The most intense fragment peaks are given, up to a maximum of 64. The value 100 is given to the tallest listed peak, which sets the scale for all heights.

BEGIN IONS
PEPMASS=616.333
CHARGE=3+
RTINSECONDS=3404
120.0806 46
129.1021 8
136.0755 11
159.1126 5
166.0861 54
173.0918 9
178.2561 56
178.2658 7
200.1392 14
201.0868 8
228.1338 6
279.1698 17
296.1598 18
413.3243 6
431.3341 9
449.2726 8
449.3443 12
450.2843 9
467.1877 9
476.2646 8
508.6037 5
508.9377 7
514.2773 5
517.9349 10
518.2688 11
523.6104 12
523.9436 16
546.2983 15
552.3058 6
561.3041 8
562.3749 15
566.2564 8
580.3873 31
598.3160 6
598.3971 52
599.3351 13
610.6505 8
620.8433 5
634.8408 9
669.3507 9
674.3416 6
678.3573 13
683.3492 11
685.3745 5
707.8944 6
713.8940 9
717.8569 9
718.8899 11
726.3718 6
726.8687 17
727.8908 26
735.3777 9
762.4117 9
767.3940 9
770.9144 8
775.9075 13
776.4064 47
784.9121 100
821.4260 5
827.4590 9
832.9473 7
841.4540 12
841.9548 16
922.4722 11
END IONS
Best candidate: AEEHVRVTKAFSVNIF
Certainty: confident
Modified residues: none
Chemical formula: C84H131N23O24
Monoisotopic mass: 1845.9737 Da
Share of listed intensity explained: 45%
Residues the ladder does not order: A1-E2, E3-H4, R6-V7, K9-A10
Fragment ions:
imm(F) 120.0806
y1 166.0861
a2 173.0918
internal-KA 200.1392
b2 201.0868
internal-NI 228.1338
y2 279.1698
b4 467.1877
b10-H2O++ 552.3058
b10++ 561.3041
b5 566.2564
prec-NH3+++ 610.6505
b11++ 634.8408
b12-H2O++ 669.3507
b12++ 678.3573
b13-H2O++ 718.8899
b13++ 727.8908
b14-H2O++ 775.9075
b14++ 784.9121
b7 821.4260
b15-NH3++ 832.9473
b15++ 841.4540
b15++ isotope 841.9548
b8 922.4722

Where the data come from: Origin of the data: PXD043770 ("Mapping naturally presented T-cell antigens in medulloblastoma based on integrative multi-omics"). Material from Homo sapiens was analysed. Sample conditions: material: brain tumor tissue; clinical group: medulloblastoma; extract: HLA class II immunoprecipitation (Tü39 and L243). The peptides under study were measured in the absence of a protease digestion step. Mass spectrometer: Orbitrap Fusion Lumos. Fragmentation method: HCD.